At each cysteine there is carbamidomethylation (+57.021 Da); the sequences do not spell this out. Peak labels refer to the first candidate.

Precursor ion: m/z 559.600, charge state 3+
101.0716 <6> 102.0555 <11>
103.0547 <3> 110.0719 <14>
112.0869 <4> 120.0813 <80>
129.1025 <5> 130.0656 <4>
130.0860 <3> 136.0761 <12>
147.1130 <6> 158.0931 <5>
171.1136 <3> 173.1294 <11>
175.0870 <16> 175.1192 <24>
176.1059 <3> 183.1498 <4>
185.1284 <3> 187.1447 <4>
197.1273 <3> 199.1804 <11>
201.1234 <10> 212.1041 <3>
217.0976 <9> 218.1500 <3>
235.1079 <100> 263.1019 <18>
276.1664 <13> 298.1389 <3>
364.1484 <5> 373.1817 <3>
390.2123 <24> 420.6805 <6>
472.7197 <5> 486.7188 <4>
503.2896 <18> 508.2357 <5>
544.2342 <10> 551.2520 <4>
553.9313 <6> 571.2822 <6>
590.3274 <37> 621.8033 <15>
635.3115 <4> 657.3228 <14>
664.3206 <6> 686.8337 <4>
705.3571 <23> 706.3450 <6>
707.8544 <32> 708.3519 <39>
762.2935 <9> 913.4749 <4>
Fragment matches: -
Peptide: no confident match
Observed mass: 1675.778 Da

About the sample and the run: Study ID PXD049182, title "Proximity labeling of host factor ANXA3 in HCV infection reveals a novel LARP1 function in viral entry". Sample details: organism: Homo sapiens; hepatitis C virus; strain: Huh7.5; material: cell lysate streptavidin pull-down; extract: biotinylated proteins, streptavidin enrichment, in-gel trypsin digest. Cleaved with trypsin. Peptides were fragmented with HCD and the spectra were recorded on Q Exactive.